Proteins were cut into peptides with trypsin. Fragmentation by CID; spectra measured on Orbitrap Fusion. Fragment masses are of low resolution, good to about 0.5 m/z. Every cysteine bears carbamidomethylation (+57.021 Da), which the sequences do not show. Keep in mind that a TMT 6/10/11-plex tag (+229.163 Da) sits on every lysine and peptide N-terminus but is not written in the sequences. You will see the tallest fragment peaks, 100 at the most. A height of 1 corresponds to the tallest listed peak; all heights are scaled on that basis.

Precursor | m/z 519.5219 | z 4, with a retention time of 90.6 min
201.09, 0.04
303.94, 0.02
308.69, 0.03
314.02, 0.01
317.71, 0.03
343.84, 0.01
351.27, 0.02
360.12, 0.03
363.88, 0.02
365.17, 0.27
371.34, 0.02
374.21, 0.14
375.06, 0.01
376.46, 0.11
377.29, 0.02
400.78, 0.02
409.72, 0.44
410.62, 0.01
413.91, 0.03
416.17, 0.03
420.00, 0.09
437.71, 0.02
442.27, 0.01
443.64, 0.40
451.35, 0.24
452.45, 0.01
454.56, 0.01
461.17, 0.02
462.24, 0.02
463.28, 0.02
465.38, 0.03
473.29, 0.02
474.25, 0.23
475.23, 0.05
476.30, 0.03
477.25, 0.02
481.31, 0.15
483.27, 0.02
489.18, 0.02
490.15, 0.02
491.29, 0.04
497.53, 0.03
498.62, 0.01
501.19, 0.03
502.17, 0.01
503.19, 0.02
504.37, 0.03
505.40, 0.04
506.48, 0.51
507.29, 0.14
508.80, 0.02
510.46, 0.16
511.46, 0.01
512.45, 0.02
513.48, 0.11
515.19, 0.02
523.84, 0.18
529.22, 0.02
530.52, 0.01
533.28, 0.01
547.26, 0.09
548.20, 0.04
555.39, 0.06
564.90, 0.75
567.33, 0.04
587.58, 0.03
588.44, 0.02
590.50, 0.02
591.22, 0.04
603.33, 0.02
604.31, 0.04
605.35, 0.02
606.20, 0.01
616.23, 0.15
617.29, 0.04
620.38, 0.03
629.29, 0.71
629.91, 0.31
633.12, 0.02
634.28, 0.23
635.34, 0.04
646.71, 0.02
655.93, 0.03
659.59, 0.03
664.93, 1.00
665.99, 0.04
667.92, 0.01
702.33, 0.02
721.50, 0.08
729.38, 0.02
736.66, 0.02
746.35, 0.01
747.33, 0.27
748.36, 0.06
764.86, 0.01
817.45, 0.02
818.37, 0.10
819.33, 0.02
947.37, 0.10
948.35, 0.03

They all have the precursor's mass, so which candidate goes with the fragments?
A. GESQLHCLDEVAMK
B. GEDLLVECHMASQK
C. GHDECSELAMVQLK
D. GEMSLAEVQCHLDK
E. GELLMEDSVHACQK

Answer: D, GEMSLAEVQCHLDK.

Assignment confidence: 0.99
Matched peaks: 374.21 -> b5++; 409.72 -> b6++; 416.17 -> b2; 420.00 -> y8+++; 443.64 -> y9+++; 451.35 -> y5++; 474.25 -> b7++ or y2-NH3; 481.31 -> y10+++; 491.29 -> y2; 510.46 -> y11+++; 523.84 -> b8++; 547.26 -> b3; 548.20 -> b3 13C; 564.90 -> y7++; 604.31 -> y3; 605.35 -> y3 13C; 616.23 -> b4-H2O; 617.29 -> b4-H2O 13C; 629.29 -> y8++; 634.28 -> b4; 635.34 -> b4 13C; 664.93 -> y9++; 721.50 -> y10++; 747.33 -> b5; 748.36 -> b5 13C; 818.37 -> b6; 819.33 -> b6 13C; 947.37 -> b7; 948.35 -> b7 13C